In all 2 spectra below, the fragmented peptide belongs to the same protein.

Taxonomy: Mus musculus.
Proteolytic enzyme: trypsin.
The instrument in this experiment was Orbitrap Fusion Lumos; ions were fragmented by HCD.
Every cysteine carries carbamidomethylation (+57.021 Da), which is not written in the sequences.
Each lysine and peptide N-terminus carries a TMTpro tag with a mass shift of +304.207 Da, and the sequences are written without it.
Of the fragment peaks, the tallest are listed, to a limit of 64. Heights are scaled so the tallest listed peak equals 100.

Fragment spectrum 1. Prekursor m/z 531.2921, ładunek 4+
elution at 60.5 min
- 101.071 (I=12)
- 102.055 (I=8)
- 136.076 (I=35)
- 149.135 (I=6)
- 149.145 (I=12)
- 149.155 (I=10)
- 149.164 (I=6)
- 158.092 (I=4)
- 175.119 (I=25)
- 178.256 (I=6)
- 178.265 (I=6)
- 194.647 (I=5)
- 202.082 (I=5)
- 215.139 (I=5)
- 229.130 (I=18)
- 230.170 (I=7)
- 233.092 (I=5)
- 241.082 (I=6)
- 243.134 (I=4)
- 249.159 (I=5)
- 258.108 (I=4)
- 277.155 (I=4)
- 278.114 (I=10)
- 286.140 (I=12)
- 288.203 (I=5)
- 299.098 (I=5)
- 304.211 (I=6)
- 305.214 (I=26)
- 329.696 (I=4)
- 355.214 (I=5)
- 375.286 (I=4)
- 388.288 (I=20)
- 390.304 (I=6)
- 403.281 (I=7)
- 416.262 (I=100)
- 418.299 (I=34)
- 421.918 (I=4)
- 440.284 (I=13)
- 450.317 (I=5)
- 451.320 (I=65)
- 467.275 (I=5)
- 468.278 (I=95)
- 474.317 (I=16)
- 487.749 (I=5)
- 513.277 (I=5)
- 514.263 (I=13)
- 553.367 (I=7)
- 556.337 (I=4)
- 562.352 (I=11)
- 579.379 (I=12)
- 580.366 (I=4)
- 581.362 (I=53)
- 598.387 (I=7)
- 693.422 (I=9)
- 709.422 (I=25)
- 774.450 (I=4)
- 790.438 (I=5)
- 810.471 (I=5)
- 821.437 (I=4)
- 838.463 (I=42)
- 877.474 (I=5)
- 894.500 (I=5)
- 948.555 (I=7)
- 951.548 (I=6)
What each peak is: 468.278 (b(1)); 451.320 (y(1)); 581.362 (b(2)); 838.463 (b(4)); 136.076 (imm. Y); 305.214 (whole tag); 709.422 (b(3)); 440.284 (a(1)); 579.379 (y(2)); 101.071 (imm. Q); 562.352 (y(2)-NH3); 278.114 (internal YN); 693.422 (y(3)); 102.055 (imm. E); 553.367 (a(2)); 951.548 (b(5)); 202.082 (internal NS); 215.139 (internal EI-CO); 249.159 (internal IY-CO); 790.438 (y(4)-NH3); 810.471 (a(4)); 877.474 (y(5)-NH3); 894.500 (y(5)); 821.437 (b(4)-NH3); 243.134 (internal EI); 258.108 (internal QE); 277.155 (internal IY)
Ranked matches:
1. YLQEIYNSNNQK, very strong, 99%

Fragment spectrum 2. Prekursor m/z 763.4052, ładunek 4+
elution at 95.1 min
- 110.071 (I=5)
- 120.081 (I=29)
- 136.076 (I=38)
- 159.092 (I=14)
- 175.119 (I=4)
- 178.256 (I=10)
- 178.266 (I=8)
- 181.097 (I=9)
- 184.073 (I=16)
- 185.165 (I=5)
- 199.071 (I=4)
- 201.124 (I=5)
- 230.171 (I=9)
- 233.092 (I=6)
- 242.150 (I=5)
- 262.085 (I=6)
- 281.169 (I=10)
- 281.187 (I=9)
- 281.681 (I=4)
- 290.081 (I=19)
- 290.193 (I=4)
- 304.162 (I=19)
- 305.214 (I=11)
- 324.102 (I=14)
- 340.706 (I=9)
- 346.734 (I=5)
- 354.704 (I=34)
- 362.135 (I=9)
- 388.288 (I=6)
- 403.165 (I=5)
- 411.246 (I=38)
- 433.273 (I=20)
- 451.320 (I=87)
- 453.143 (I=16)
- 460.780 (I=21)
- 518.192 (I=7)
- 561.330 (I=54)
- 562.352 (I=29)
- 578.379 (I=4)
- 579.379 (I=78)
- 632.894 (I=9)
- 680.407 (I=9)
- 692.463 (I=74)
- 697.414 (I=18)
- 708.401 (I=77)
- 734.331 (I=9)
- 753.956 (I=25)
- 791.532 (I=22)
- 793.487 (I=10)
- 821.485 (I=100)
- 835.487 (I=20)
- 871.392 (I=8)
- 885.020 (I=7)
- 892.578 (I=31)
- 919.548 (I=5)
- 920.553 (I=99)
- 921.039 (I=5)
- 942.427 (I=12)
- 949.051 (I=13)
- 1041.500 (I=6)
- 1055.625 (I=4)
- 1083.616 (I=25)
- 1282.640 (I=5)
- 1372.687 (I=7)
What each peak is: 821.485 (b(4)); 920.553 (b(5)); 451.320 (y(1)); 579.379 (y(2)); 708.401 (b(3)); 692.463 (y(3)); 561.330 (b(2)); 136.076 (imm. Y); 892.578 (y(5)); 562.352 (y(2)-NH3); 120.081 (imm. F); 1083.616 (b(6)); 791.532 (y(4)); 433.273 (b(1)); 290.081 (internal CE); 453.143 (internal YCE); 159.092 (imm. W); 324.102 (internal YC); 305.214 (whole tag); 793.487 (a(4)); 680.407 (a(3)); 518.192 (internal CEID); 1372.687 (b(8)); 262.085 (internal CE-CO); 346.734 (y(3) 2+); 403.165 (internal CEI); 242.150 (internal LQ); 201.124 (internal TV); 281.681 (y(2)-NH3 2+); 290.193 (y(2) 2+); 1055.625 (a(6))
Ranked matches:
1. QQFLVYCEIDGSGNGWTVLQK, very strong, 99%

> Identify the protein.
Fibrinogen gamma chain (Fgg, Q8VCM7).

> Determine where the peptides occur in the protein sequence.
YLQEIYNSNNQK (134-145), QQFLVYCEIDGSGNGWTVLQK (201-221).

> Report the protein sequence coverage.
Residues covered: 33; residues in the protein: 436; coverage: 8%.